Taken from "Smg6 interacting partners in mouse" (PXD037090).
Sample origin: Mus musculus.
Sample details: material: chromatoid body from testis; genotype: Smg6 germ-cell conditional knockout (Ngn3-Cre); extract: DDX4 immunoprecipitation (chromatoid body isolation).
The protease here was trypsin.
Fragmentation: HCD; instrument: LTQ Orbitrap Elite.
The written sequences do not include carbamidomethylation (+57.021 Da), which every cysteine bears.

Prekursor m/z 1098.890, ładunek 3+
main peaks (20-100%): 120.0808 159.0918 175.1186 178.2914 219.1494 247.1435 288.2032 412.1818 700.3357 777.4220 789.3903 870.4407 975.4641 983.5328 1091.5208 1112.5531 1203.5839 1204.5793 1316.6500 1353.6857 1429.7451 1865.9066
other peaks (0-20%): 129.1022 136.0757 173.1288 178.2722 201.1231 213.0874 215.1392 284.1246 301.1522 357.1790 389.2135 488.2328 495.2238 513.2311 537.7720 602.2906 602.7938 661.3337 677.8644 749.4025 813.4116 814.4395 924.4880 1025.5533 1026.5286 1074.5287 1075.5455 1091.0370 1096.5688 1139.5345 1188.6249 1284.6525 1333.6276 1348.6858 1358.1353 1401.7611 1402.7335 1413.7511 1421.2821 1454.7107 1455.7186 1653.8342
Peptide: REEFVQWVELLPDAQTPSWLGLPNNAER
ID confidence: confident, 99%
Formula: C149H224N40O45
Intensity explained: 57%
Backbone bonds with an ion: 14 of 27
Species: Mus musculus
Precursor neutral mass: 3293.648 Da
Order not shown by the fragments: R1-V5, P12-D13, A14-T16, P17-W19, P23-E27
Peak identities: {"175.1186": "y1", "700.3357": "y6", "813.4116": "y7", "870.4407": "y8", "983.5328": "y9", "1353.6857": "y12", "1653.8342": "y15", "1865.9066": "y17", "661.3337": "b5", "789.3903": "b6", "975.4641": "b7", "488.2328": "b7^2", "1074.5287": "b8", "537.7720": "b8^2", "1203.5839": "b9", "602.2906": "b9^2", "1316.6500": "b10", "1429.7451": "b11", "1204.5793": "b20-17^2", "213.0874": "internal PD", "219.1494": "internal FV-28", "247.1435": "internal FV", "284.1246": "internal PDA", "301.1522": "internal AQT", "412.1818": "internal PDAQ", "513.2311": "internal PDAQT", "120.0808": "F immonium", "159.0918": "W immonium", "602.7938": "b9^2 13C"}